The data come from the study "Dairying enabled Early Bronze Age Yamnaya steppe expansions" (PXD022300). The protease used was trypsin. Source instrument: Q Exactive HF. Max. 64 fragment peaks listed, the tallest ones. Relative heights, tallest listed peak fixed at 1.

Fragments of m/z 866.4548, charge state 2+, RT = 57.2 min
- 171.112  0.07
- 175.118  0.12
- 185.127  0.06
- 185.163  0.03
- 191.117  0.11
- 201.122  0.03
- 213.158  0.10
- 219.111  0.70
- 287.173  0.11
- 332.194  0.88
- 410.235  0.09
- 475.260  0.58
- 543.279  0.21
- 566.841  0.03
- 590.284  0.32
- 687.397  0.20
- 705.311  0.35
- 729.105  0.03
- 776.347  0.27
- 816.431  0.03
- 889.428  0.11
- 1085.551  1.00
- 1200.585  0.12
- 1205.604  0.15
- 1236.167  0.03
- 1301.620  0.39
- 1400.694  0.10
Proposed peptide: AFIVTDPVLADN[Deamidated]GTAAR, almost certain, 99%
Chemical formula: C76H122N20O26
Matched intensity: 88%
Bond coverage: 11 of 16
Order not fixed by the main ion series: A1-F2, P7-V8, G13-A16
Ion assignments:
- 171.112  0.07 unknown
- 175.118  0.12 y1
- 185.127  0.06 int LA
- 185.163  0.03 int IV-CO
- 191.117  0.11 a2
- 201.122  0.03 int VT
- 213.158  0.10 int IV
- 219.111  0.70 b2
- 287.173  0.11 unknown
- 332.194  0.88 b3
- 410.235  0.09 unknown
- 475.260  0.58 y5
- 543.279  0.21 y11++
- 566.841  0.03 unknown
- 590.284  0.32 y6
- 687.397  0.20 unknown
- 705.311  0.35 y7
- 729.105  0.03 unknown
- 776.347  0.27 y8
- 816.431  0.03 unknown
- 889.428  0.11 y9
- 1085.551  1.00 y11
- 1200.585  0.12 y12
- 1205.604  0.15 unknown
- 1236.167  0.03 unknown
- 1301.620  0.39 y13
- 1400.694  0.10 y14